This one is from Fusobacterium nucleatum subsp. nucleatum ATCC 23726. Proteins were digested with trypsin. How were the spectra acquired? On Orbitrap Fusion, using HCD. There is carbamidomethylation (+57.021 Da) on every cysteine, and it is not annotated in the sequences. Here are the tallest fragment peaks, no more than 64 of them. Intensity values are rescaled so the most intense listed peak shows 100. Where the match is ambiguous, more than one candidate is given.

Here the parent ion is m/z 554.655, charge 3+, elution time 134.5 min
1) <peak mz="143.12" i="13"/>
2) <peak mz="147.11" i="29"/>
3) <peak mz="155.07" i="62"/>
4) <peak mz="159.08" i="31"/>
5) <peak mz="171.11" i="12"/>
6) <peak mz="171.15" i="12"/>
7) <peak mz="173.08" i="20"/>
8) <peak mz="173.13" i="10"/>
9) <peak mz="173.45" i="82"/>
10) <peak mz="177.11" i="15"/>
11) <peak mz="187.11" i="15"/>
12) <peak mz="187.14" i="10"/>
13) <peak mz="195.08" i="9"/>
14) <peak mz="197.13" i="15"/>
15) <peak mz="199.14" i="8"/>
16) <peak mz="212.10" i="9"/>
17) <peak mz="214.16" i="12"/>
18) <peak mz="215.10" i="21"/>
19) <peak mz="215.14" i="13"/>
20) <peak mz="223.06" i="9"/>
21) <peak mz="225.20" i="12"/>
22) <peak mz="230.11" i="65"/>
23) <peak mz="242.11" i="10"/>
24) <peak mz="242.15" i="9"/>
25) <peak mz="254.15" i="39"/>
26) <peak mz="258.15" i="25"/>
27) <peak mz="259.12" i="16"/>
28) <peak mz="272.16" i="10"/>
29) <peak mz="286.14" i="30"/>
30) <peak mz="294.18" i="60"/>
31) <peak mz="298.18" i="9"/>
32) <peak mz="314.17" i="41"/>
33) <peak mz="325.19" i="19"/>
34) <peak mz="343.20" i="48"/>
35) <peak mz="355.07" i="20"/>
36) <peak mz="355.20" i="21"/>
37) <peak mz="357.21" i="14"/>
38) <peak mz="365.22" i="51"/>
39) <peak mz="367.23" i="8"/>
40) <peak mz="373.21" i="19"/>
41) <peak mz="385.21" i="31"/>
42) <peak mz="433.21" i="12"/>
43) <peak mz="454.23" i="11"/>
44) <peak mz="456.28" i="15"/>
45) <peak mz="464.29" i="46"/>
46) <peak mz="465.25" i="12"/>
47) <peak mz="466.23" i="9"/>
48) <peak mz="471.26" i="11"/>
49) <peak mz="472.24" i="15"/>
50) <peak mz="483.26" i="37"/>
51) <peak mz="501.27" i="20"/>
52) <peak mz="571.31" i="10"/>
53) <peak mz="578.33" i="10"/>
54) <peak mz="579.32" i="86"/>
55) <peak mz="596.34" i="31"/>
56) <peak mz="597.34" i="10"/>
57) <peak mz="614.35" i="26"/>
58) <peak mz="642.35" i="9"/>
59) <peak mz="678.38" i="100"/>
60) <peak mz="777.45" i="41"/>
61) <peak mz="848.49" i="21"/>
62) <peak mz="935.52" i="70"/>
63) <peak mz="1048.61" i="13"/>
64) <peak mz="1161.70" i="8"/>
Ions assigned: y1 +K at 147.11, y2 +F at 294.18, y3 +A at 365.22, y4 +V at 464.29, y5 +D at 579.32, y6 +V at 678.38, y7 +V at 777.45, y8 +A at 848.49, y9 +S at 935.52, y10 +I at 1048.61, b2 +GT at 159.08, b3 +I at 272.16, b4 +T at 373.21, b5 +Q at 501.27, b6 +I at 614.35, b3-H2O at 254.15, b4-H2O at 355.20, b5-H2O at 483.26, b6-H2O at 596.34, internal AV-CO at 143.12, internal AV at 171.11, internal VV-CO at 171.15, internal VD-CO at 187.11, internal TI-CO at 187.14, internal TI-H2O at 197.13, internal VV at 199.14, internal TQ-H2O at 212.10, internal QI-CO at 214.16, internal VD at 215.10, internal TI at 215.14, internal TQ at 230.11, internal QI at 242.15, internal SAV at 258.15, internal DVA at 286.14, internal VVD at 314.17, internal ITQ-H2O at 325.19, internal ITQ at 343.20, internal SAVV at 357.21, internal AVVD at 385.21, internal DVAF at 433.21, internal ITQI at 456.28
Proposed sequence: GTITQIISAVVDVAFK
P(correct): 99%
Chemical formula: C76H128N18O23
Calculated monoisotopic mass: 1660.9400 Da
Source protein: ATP synthase subunit beta (atpD, D5RBY9)